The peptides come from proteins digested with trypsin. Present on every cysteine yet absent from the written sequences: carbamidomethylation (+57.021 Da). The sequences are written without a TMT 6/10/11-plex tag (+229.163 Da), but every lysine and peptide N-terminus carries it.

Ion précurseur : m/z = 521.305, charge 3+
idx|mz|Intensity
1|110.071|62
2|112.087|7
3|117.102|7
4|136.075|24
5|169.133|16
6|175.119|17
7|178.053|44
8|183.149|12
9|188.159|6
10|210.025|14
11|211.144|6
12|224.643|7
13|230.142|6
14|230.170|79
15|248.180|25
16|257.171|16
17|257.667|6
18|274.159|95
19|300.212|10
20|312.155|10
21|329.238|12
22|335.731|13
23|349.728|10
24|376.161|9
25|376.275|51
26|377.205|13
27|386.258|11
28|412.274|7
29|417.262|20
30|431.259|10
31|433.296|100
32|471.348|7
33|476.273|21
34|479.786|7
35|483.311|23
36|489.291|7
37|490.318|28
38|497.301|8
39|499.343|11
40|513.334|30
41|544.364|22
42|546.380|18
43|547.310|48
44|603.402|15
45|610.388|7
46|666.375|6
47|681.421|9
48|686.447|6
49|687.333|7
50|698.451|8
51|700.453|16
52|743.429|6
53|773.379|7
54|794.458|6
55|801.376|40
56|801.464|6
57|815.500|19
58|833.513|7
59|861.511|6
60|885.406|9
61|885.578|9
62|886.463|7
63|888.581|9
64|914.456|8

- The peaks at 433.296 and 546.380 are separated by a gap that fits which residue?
  Peak-to-peak difference 113.084; matches leucine or isoleucine (L/I), residue mass 113.084.

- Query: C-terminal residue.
  It is lysine (K).

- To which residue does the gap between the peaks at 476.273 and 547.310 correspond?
  Delta = 71.037; match: alanine (A) (residue mass 71.037).

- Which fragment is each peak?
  {"y1": 376.275, "y2": 433.296, "y3": 546.380, "b1": 377.205, "b2": 476.273, "b3": 547.310, "b5": 743.429, "y6-H2O": 801.464, "b2-CH4SO": 412.274, "b3-CH4SO": 483.311, "b6-CH4SO": 794.458, "int PVD": 312.155, "tag ion": 230.170}

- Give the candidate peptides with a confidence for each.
  M[+15.9949]VAPVDGTIGK, probability 99%
Probably co-isolated: RQLAYPINK (3+, m/z 520.99): y2 490.318, y3 603.402, b4 698.451, y4 700.453, b5 861.511